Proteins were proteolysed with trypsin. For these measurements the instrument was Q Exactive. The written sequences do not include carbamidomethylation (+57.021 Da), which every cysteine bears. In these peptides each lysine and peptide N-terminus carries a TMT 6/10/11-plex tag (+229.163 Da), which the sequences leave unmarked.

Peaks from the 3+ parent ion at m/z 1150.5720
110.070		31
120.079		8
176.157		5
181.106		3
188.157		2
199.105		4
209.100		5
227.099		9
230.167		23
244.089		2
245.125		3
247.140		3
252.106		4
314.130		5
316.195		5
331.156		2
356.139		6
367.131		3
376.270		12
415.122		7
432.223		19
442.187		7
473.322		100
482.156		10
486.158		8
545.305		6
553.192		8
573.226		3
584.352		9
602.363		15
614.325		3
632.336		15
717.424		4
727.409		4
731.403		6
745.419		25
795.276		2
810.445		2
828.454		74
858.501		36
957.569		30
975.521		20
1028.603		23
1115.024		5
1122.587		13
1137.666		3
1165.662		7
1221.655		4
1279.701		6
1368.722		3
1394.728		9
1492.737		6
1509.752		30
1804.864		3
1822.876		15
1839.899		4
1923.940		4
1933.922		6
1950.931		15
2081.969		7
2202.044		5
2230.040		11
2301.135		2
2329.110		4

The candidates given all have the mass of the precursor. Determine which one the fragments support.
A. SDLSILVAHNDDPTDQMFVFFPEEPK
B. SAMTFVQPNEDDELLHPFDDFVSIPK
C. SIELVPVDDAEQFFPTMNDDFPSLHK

SDLSILVAHNDDPTDQMFVFFPEEPK, labeled A. Counting the matched b and y ions gives 24 for A, 3 for B and 2 for C.

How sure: strong, 90%
What each peak is:
473.322: y2+
828.454: y5+
858.501: b6+
110.070: immonium H
1509.752: b12+
957.569: b7+
745.419: b5+
1028.603: b8+
230.167: intact tag
975.521: y6+
432.223: b2+
1822.876: b15+
632.336: b4+
1950.931: b16+
602.363: y3+
1122.587: y7+
376.270: y1+
482.156: int(HNDD)
1394.728: b11+
227.099: int(PE)
584.352: y3-H2O+
120.079: immonium F
1165.662: b9+
2081.969: b17+
442.187: int(PTDQ)
545.305: b3+
1279.701: b10+
731.403: y4+
1492.737: b12-NH3+
1933.922: b16-NH3+
356.139: int(PEE)
209.100: int(AH)
1115.024: b18++
314.130: int(DPT)
199.105: int(PT)
727.409: b5-H2O+
252.106: int(HN)
1221.655: y8+
717.424: a5+
573.226: int(PTDQM)
245.125: int(FP)
1137.666: a9+
367.131: int(HND)
247.140: int(FV)
181.106: int(AH-CO)
1368.722: y9+
1804.864: b15-H2O+
614.325: b4-H2O+
244.089: int(DQ)
810.445: y5-H2O+